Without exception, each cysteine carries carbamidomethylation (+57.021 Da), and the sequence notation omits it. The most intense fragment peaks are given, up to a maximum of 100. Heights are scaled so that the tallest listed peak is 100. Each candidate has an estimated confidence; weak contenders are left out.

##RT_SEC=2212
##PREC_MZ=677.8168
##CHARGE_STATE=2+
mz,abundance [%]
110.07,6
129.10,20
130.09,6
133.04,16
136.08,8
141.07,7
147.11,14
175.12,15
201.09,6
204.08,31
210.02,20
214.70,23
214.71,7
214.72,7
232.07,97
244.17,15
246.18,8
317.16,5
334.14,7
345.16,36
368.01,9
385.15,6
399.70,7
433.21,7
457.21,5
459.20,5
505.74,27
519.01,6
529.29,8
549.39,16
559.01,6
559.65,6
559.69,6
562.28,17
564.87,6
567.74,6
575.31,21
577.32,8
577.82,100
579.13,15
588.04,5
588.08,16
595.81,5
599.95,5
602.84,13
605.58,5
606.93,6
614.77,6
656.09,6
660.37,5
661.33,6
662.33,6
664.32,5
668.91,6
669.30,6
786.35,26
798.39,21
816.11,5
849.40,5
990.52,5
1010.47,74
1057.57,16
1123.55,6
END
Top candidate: CALPDHSCLGPK
Reliability: near certain
Also possible: none in contention
Molecular formula: C56H91N17O18S2; Precursor mass error: +1.6 ppm; Share of listed intensity explained: 46%; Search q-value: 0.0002; From protein: rRNA N(6)-adenosine-methyltransferase ZCCHC4 (Zcchc4, Q8BKW4); Residues: 429-440; Taxon: Mus musculus; Observed mass: 1353.619 Da
Fragment matches:
imm H: 110.07
y1-18: 129.10
y1-17: 130.09
a1: 133.04
y1: 147.11
a2: 204.08
b2: 232.07
y2: 244.17
a3: 317.16
b3: 345.16
y7^2: 399.70
y8^2: 457.21
y9^2: 505.74
y10^2: 562.28
y6: 661.33
precursor-17^2: 669.30
y7: 798.39
y9: 1010.47
y10: 1123.55

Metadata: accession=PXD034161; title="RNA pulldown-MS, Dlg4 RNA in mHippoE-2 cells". Organism of origin: Mus musculus. Experimental condition: strain: mHippoE-2; material: hippocampal cell line lysate; extract: RNA pulldown, streptavidin-agarose, biotin elution. Enzymatic digestion was performed using trypsin. MS instrument: Q Exactive HF.